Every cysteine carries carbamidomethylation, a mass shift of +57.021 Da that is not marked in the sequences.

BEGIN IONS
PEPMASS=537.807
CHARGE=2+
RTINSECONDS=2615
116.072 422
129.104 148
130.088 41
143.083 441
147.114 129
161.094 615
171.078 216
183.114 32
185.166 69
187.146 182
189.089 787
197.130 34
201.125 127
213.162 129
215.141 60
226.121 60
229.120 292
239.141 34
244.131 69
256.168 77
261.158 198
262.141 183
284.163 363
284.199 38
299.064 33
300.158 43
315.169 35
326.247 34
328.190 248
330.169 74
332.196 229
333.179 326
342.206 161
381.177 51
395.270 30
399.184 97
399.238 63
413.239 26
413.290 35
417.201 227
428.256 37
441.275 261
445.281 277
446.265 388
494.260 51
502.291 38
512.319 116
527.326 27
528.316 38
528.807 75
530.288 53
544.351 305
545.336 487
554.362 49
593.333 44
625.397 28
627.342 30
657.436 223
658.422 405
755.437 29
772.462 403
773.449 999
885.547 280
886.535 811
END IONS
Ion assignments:
  147.11 y1
  262.14 y2
  333.18 y3
  446.27 y4
  545.34 y5
  658.42 y6
  773.45 y7
  886.54 y8
  189.09 b2
  417.20 b4
  530.29 b5
  129.10 y1-H2O
  130.09 y1-NH3
  244.13 y2-H2O
  315.17 y3-H2O
  428.26 y4-H2O
  528.32 y5-NH3
  755.44 y7-H2O
  171.08 b2-H2O
  284.16 b3-H2O
  399.18 b4-H2O
  161.09 a2
  502.29 a5
  528.81 prec-H2O^2
  185.17 internal-IV-CO
  187.15 internal-TL-CO
  197.13 internal-TL-H2O
  201.13 internal-LD-CO
  213.16 internal-IV
  215.14 internal-TL
  229.12 internal-LD
  284.20 internal-VLA
  300.16 internal-LAN(deam)
  326.25 internal-IVL
  328.19 internal-DIV
  330.17 internal-TLD
  342.21 internal-LDI
  441.28 internal-LDIV
Best match: STLDIVLAN(deam)K
ID confidence: 99%
Mods: deamidation on N9 | Calculated mass: 1073.5968 Da | Intensity explained: 70% | Cleavages seen: 8 of 9 | Taxon: Homo sapiens | Precursor neutral mass: 1073.599 Da | Order not shown by the fragments: S1-T2

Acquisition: The sample was sourced from Homo sapiens. Cleavage enzyme: trypsin. The method of fragmentation was HCD.